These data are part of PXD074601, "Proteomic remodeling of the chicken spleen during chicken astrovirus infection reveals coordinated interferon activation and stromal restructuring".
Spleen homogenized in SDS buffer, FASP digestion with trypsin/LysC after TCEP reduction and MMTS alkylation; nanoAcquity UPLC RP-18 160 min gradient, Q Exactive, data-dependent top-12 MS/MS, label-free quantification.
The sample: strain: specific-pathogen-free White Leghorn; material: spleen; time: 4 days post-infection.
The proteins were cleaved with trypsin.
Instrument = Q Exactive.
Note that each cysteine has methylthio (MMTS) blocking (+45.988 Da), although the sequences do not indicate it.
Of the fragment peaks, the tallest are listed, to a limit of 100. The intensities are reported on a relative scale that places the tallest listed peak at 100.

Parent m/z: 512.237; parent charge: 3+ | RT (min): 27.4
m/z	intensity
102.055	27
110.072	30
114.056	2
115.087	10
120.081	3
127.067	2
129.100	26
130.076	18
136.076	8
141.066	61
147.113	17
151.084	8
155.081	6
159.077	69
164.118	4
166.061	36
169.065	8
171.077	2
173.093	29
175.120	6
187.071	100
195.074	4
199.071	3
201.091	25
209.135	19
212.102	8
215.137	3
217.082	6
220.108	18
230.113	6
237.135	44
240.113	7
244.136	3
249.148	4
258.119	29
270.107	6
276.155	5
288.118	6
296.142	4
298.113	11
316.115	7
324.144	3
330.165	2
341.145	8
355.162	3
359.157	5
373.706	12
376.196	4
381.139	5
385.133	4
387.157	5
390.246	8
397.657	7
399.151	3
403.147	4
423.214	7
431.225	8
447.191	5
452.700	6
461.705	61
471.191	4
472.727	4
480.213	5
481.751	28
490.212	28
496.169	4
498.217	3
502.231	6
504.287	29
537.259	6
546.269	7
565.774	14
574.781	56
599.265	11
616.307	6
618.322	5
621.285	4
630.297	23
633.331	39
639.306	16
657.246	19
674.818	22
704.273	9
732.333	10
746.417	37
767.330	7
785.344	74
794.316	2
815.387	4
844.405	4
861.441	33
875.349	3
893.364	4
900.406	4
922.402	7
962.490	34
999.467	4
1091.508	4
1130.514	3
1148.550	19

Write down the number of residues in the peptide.
The peptide is 14 residues long.

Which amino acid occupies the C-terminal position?
Residue: lysine (K).

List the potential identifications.
ADAEGETDLENSRK
Posterior probability: 0.99

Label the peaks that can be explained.
102.055 imm. E | 147.113 y1 | 159.077 a2 | 187.071 b2 | 199.071 int TD-H2O | 217.082 int TD | 230.113 a3 | 244.136 y4-NH3 2+ | 270.107 int GET-H2O | 288.118 int GET | 316.115 int DAE | 330.165 int TDL | 373.706 y6 2+ | 390.246 y3 | 403.147 int GETD | 431.225 y7 2+ | 481.751 y8 2+ | 504.287 y4 | 537.259 y9-H2O 2+ | 546.269 y9 2+ | 565.774 y10-H2O 2+ | 574.781 y10 2+ | 616.307 y5-NH3 | 630.297 y11-H2O 2+ | 633.331 y5 | 639.306 y11 2+ | 674.818 y12 2+ | 732.333 y13 2+ | 746.417 y6 | 861.441 y7 | 962.490 y8 | 1148.550 y10

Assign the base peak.
Peak m/z 187.071 -> b2: the first 2 residues (AD), charge 1+.

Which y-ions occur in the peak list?
y1, y3, y4, y5, y6, y7, y8, y9, y10, y11, y12 and y13.

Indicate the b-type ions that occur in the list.
b2.